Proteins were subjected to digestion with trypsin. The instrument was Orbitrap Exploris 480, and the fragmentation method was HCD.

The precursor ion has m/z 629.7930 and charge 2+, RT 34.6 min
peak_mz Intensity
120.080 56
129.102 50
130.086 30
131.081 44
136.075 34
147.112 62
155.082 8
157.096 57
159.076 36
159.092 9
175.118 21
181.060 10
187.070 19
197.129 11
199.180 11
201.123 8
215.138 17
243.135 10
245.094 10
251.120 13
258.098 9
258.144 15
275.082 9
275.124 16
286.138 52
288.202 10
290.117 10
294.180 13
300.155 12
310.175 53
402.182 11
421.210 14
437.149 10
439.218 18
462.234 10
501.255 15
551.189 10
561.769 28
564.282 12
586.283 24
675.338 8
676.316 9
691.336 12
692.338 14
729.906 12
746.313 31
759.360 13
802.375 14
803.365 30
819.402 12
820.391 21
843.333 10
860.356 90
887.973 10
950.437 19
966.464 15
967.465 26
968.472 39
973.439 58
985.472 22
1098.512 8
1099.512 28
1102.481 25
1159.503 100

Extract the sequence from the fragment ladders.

The precursor appears at m/z 629.7930 with charge 2+; its neutral mass is 1257.571 Da.

Here is the y series, read from the C-terminus and starting from water plus a proton (19.018):
y1 147.112: +128.094 = K
y2 310.175: +163.063 = Y
y3 439.218: +129.043 = E
y4 586.283: +147.065 = F
y5 746.313: +160.030 = C(+57.02)
y6 860.356: +114.043 = N
y7 973.439: +113.083 = L/I
y8 1102.481: +129.042 = E
y9 1159.503: +57.022 = G
MH+ minus the last y ion: 99.08 = V

b ions: N-terminus first, starting mass one proton (1.007):
b 157.096: +156.089 = a gap that could be R, or G + V
b 286.138: +129.042 = E

The peptide that matches is VGELNC[Carbamidomethyl]FEYK, with a calculated mass of 1257.570 Da. The mass differences alone cannot distinguish L from I.

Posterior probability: 99%
Peak assignments: 120.080 (Imm-F) | 129.102 (a2) | 130.086 (y1-NH3) | 136.075 (Imm-Y) | 147.112 (y1) | 157.096 (b2) | 159.076 (internal-GE-CO) | 187.070 (internal-GE) | 215.138 (internal-EL-CO) | 243.135 (internal-EL) | 258.144 (a3) | 275.082 (internal-NC[Carbamidomethyl]) | 286.138 (b3) | 300.155 (internal-GEL) | 310.175 (y2) | 421.210 (y3-H2O) | 437.149 (internal-C[Carbamidomethyl]FE) | 439.218 (y3) | 551.189 (internal-NC[Carbamidomethyl]FE) | 586.283 (y4) | 746.313 (y5) | 843.333 (y6-NH3) | 860.356 (y6) | 973.439 (y7) | 1102.481 (y8) | 1159.503 (y9)